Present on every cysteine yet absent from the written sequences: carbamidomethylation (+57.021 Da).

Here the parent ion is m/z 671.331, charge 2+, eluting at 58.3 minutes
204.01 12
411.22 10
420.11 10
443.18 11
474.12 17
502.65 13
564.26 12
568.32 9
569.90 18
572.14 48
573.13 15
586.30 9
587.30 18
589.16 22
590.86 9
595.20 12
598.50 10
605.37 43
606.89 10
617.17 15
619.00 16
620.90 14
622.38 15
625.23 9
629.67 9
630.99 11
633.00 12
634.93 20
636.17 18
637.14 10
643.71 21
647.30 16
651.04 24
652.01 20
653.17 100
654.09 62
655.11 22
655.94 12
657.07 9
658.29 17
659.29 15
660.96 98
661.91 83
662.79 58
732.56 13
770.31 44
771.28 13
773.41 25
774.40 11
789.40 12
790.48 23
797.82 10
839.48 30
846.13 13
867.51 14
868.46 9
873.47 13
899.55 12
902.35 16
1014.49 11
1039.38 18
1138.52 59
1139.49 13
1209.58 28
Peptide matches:
1. ITIDPDDPTAVAN [0.99]
Modified residues: none
Chemical formula: C57H92N14O23
Calculated monoisotopic mass: 1340.6460 Da
Share of listed intensity explained: 19%
Bond coverage: 6 of 12
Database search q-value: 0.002
Observed mass: 1340.647 Da
Termini: one end was not made by the enzyme
Order not shown by the fragments: I1-I3, P5-D7, P8-A10
Fragment ions: 1138.52 b11, 572.14 y6, 770.31 b7, 1209.58 b12, 1039.38 b10, 573.13 y6 M+1, 771.28 b7 M+1, 1139.49 b11 M+1, 204.01 y2, 1014.49 y10, 443.18 b4

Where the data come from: enzyme=trypsin. Fragmentation technique: CID. Fragment masses are of low resolution, good to about 0.5 m/z.